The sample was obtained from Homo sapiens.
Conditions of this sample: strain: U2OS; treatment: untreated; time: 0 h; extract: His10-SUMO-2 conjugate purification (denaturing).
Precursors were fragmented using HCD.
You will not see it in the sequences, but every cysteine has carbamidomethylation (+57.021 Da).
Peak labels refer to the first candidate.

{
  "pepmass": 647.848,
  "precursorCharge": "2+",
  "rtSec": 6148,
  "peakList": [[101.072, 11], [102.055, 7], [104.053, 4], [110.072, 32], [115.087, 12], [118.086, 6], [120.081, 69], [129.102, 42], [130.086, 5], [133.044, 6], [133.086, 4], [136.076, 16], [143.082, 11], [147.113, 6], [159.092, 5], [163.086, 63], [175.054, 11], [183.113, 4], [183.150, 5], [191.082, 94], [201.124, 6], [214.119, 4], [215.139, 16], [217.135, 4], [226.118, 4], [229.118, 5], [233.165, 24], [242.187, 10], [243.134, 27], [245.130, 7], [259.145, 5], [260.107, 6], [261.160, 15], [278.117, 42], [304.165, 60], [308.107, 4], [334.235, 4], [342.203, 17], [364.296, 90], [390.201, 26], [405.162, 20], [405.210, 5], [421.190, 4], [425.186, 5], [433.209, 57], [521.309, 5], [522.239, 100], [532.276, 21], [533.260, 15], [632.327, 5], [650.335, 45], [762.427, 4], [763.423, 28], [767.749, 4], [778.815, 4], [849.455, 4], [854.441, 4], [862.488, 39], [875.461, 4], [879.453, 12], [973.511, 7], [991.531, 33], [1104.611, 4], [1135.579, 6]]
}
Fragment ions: 118.086 y1+ +V, 278.117 y2+ +C, 425.186 y3+ +F, 522.239 y4+ +P, 650.335 y5+ +K, 763.423 y6+ +I, 862.488 y7+ +V, 991.531 y8+ +E, 1104.611 y9+ +L, 191.082 b1+ +(carb)-F, 304.165 b2+ +L, 433.209 b3+ +E, 532.276 b4+ +V, 260.107 y2-H2O+, 973.511 y8-H2O+, 163.086 a1+, 405.210 a3+, 201.124 internal EV-CO, 215.139 internal LE-CO, 217.135 internal PF-CO, 229.118 internal EV, 242.187 internal IK, 243.134 internal LE, 245.130 internal PF, 308.107 internal FC, 342.203 internal LEV, 405.162 internal PFC, 102.055 Imm-E, 120.081 Imm-F, 133.044 Imm-C(cam)
Sequences that fit:
* (carb)-FLEVIKPFCV (0.99)
PTMs: carbamylation on the N-terminus | Formula: C62H95N13O15S | From protein: Protein transport protein Sec61 subunit alpha isoform 1 (SEC61A1, P61619) | Residues: 5-14 | Taxon: Homo sapiens